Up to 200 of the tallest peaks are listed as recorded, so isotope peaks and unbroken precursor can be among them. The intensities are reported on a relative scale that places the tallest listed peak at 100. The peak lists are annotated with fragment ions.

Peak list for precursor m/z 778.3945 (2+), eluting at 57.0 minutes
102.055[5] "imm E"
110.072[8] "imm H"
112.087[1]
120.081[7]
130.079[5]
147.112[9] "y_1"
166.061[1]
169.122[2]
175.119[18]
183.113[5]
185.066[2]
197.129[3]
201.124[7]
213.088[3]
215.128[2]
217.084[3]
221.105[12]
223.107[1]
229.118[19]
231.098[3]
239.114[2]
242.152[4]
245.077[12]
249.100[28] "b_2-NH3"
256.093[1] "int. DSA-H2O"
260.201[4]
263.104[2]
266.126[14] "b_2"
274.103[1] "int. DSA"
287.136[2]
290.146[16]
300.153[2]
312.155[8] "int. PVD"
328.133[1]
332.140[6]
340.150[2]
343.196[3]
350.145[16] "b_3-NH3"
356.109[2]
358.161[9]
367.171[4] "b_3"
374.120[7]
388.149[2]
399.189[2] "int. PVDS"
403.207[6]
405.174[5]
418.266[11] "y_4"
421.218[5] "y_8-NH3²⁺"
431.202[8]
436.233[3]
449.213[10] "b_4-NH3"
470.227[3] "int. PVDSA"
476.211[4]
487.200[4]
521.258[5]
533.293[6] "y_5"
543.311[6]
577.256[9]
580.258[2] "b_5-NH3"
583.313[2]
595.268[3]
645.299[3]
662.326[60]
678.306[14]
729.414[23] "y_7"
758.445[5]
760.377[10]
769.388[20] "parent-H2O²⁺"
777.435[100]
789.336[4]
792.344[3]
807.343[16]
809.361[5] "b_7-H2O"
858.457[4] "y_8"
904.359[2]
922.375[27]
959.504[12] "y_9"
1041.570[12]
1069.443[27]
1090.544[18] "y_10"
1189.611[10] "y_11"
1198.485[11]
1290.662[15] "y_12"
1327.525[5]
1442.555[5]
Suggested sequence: QHTVMTEPVDSALK [99%]
Chemical formula: C66H110N18O23S | Calculated mass: 1554.7712 Da | Precursor mass error: +2.1 ppm | Explained intensity: 31% | Order not shown by the fragments: Q1-H2, P8-V9, S11-L13
Apparently also in the isolation window: LDEEFDETTADDR/2 at m/z 778.32, with 175.119 y_1, 229.118 b_2, 290.146 y_2, 358.161 b_3, 405.174 y_3, 476.211 y_4, 487.200 b_4, 577.256 y_5, 678.306 y_6, 807.343 y_7, 922.375 y_8, 1069.443 y_9, 1198.485 y_10, 1327.525 y_11, 1442.555 y_12

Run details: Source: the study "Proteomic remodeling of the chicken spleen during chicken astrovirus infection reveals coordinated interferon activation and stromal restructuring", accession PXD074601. The analysed material came from Gallus gallus. Conditions of this sample: strain: specific-pathogen-free White Leghorn; material: spleen; time: 4 days post-infection. Peptides were generated by digestion with trypsin. Spectra from Q Exactive.